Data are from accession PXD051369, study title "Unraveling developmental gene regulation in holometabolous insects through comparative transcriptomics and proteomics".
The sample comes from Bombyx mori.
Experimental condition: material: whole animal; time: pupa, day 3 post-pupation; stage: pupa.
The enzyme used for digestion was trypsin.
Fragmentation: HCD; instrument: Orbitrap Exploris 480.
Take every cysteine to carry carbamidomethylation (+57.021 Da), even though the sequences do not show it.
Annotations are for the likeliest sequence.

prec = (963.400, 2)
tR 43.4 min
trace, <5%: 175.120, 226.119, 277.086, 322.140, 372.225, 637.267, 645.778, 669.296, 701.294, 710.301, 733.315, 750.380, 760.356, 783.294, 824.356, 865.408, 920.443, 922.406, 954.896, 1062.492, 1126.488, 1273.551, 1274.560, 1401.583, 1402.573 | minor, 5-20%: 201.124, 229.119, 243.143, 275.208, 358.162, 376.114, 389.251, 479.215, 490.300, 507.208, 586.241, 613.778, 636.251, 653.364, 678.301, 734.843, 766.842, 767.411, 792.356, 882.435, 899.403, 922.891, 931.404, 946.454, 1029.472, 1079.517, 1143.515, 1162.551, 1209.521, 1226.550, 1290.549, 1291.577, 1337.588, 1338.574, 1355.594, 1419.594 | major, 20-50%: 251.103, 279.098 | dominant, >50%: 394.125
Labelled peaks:
201.124 internal-DI-CO
229.119 internal-DI
251.103 a(2)
275.208 y(2)
277.086 internal-EM[Oxidation]
279.098 b(2)
358.162 internal-DIE
372.225 y(3)-NH3
376.114 b(3)-H2O
389.251 y(3)
394.125 b(3)
479.215 a(4)
490.300 y(4)
507.208 b(4)
613.778 y(10)-CH4SO 2+
636.251 b(5)
637.267 y(10)-NH3 2+
645.778 y(10) 2+
653.364 y(5)
678.301 y(11)-CH4SO 2+
701.294 y(11)-H2O 2+
710.301 y(11) 2+
734.843 y(12)-CH4SO 2+
750.380 y(6)-NH3
766.842 y(12) 2+
767.411 y(6)
783.294 b(6)
792.356 y(13)-CH4SO 2+
824.356 y(13) 2+
865.408 y(7)-NH3
882.435 y(7)
931.404 parent-CH4SO 2+
954.896 parent-NH3 2+
1029.472 y(8)
1079.517 y(9)-CH4SO
1126.488 y(9)-NH3
1143.515 y(9)
1226.550 y(10)-CH4SO
1290.549 y(10)
1355.594 y(11)-CH4SO
1401.583 y(11)-H2O
1402.573 y(11)-NH3
1419.594 y(11)
Peptide call: DYDIEM[Oxidation]NM[Oxidation]DNYTNKK
Estimated confidence: confident, 99%
Explained intensity: 81% | Backbone bonds with an ion: 12 of 14 | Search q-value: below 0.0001 | Measured neutral mass: 1924.785 Da